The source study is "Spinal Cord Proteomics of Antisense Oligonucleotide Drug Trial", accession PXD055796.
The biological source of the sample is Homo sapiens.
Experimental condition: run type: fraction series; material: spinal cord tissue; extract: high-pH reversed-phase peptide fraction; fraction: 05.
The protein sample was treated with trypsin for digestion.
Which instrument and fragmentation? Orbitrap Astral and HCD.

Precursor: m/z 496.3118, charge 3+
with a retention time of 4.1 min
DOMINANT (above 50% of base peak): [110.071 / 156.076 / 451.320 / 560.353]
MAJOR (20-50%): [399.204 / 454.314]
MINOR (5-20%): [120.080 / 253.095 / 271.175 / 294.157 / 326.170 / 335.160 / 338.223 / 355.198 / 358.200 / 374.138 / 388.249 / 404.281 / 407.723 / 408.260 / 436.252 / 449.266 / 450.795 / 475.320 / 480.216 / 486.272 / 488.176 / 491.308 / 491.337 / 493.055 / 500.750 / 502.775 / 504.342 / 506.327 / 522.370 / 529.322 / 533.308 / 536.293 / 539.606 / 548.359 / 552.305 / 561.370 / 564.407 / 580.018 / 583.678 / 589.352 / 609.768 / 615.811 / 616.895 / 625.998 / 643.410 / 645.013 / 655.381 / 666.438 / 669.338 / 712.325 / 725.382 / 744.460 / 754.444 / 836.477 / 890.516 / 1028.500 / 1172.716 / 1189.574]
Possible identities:
  [+304.2071]-VAK[+304.2071]PDLVH (confidence 98%)
Mods: a TMTpro tag on the N-terminus and a TMTpro tag on K3 | Monoisotopic mass: 1485.9164 Da | Explained intensity: 37% | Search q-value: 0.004 | From protein: Microtubule-associated protein 2 (MAP2, P11137) | Residues: 1114-1121 | Organism: Homo sapiens | Precursor neutral mass: 1485.914 Da | Peptide ends: one end was not made by the enzyme
Ions assigned:
- H immonium, 110.071
- y1, 156.076
- int PDL, 326.170
- b1, 404.281
- b3++, 454.314
- b2, 475.320
- b5++, 560.353
- b6++, 616.895